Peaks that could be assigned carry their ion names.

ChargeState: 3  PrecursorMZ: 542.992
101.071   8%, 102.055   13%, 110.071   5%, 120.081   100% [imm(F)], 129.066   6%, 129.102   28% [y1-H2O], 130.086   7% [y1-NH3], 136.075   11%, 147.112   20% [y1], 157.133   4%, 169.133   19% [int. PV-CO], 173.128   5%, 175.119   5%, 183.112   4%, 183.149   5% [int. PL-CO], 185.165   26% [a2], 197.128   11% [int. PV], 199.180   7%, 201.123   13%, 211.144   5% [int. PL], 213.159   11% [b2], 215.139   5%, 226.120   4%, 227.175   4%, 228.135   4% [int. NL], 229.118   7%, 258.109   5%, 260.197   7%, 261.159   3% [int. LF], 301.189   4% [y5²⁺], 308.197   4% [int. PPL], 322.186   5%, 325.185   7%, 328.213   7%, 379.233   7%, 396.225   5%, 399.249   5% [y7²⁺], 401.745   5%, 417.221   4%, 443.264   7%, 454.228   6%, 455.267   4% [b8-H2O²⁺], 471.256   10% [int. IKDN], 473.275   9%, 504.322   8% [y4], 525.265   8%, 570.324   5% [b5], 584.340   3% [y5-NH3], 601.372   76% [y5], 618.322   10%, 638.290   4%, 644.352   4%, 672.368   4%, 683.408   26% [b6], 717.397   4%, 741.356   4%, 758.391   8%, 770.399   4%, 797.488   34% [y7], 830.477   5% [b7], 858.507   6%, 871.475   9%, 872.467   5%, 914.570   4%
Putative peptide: VIKDNLFPVPPLFK (prob. 98%)
PTMs: none; Formula: C81H127N17O18; Monoisotopic mass: 1625.9545 Da; Matched intensity: 63%; Backbone bonds with an ion: 7 of 13; Measured neutral mass: 1625.954 Da; Order not fixed by the main ion series: V1-I2, K3-N5, P8-V9, P11-F13

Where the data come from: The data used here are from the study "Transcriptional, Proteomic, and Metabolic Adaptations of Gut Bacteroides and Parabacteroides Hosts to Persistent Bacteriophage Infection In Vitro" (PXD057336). The digestion used trypsin. Which instrument and fragmentation? Orbitrap Exploris 480 and HCD.